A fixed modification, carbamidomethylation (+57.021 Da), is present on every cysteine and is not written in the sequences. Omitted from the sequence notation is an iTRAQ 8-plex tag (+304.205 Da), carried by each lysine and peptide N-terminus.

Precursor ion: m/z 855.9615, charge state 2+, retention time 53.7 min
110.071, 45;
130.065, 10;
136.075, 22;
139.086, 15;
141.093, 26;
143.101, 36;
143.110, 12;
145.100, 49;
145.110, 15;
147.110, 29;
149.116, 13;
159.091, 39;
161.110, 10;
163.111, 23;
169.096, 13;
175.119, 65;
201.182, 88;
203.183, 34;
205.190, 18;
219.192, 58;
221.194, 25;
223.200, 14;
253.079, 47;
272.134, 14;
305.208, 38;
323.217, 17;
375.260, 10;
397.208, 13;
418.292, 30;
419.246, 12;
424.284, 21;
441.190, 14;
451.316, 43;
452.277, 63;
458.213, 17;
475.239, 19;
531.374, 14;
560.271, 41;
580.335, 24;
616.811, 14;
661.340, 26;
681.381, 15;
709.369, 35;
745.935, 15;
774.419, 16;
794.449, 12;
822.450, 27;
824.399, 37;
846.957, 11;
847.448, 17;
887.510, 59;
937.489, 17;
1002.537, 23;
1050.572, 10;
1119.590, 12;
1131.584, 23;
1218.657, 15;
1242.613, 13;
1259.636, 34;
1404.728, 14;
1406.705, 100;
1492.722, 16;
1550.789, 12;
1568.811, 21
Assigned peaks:
175.119: y1
452.277: b1
887.510: y7
159.091: imm. W
824.399: b4
709.369: b3
1259.636: y10
661.340: y5
580.335: b2
1002.537: y8
1131.584: y9
424.284: a1
475.239: y3
458.213: y3-NH3
847.448: precursor-NH3^2
937.489: b5
774.419: y6
681.381: a3
1218.657: b8-H2O
1404.728: b9-H2O
272.134: y2-NH3
1242.613: y10-NH3
1119.590: b7-H2O
846.957: precursor-H2O^2
1050.572: b6
Peptide matches:
- FQEDIISVWNR, very strong, 99%
Modifications: only the fixed ones; Chemical formula: C71[13C]7H119N20[15N]O22; Theoretical neutral mass: 1709.9044 Da; Precursor mass error: +2.4 ppm; Source protein: eIF-4F 25 kDa subunit (C7M84_003250, A0A3R7MCB1); Organism: Penaeus vannamei; Observed mass: 1709.908 Da; Order not shown by the fragments: S7-V8, W9-N10

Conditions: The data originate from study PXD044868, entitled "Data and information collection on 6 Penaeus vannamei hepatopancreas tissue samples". Taxonomy: Penaeus vannamei. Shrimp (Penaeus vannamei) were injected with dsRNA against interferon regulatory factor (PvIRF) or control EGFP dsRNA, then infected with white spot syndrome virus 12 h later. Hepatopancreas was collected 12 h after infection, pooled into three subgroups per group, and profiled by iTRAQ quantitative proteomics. Experimental condition: material: hepatopancreas; treatment: white spot syndrome virus infection; time: 12 h post infection. Protease used: trypsin. Source instrument: Q Exactive HF.